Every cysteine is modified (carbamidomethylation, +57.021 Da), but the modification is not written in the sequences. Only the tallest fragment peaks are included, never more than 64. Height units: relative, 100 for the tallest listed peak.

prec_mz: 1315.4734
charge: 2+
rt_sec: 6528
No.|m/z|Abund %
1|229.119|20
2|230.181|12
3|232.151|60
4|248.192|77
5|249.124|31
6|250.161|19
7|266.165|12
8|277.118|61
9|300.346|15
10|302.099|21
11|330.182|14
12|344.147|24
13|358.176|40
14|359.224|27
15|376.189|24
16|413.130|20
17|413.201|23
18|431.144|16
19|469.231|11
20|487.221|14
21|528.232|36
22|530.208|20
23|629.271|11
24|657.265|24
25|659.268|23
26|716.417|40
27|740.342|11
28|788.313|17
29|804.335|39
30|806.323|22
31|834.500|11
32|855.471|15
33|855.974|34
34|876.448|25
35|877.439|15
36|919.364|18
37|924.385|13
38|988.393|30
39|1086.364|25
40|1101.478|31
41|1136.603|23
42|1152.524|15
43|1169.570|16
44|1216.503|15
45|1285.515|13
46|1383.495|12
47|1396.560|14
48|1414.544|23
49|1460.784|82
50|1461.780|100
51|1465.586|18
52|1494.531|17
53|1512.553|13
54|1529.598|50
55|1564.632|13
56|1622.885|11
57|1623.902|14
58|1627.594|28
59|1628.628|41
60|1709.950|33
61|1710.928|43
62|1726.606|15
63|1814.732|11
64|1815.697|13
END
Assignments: y(2) +DK(+4) = 266.165, y(3) +M(ox) = 413.201, y(4) +D = 528.232, y(5) +E = 657.265, y(6) +F = 804.335, y(7) +D = 919.364, y(8) +S(ph) = 1086.364, b(2) +EF = 277.118, b(3) +V = 376.189, b(7) = 806.323, y(6)-CH4SO = 740.342, y(8)-H3PO4 = 988.393, y(9)-H3PO4 = 1101.478, y(10)-H3PO4 = 1216.503, y(11)-H3PO4 = 1383.495, y(12)-H3PO4 = 1512.553, b(3)-H2O = 358.176, b(4)-H2O = 487.221, b(6)-H2O = 659.268, b(7)-H2O = 788.313, a(2) = 249.124, internal EDG = 302.099, internal VED = 344.147, internal EDGE = 431.144
Leading candidate: EFVEDGEVDES(ph)DIS(ph)DFEDM(ox)DK(+4) (near certain, 99%)
Explained intensity: 36%
Backbone bonds with an ion: 10 of 20
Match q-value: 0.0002
From protein: Protein MAK16 homolog (MAK16, Q9BXY0)
Location: 219-239

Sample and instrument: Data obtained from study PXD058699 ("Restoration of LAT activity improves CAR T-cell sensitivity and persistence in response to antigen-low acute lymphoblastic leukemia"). The sample comes from Homo sapiens. Experimental condition: strain: Jurkat (CD22BBz CAR clone) co-incubated with NALM6; material: cells; time: 15 min co-incubation; extract: phosphopeptides (TiO2 and Fe-NTA enrichment); fraction: high pH fraction 6. Proteolytic enzyme: trypsin. Fragmentation was carried out by HCD, with Q Exactive HF-X as the instrument.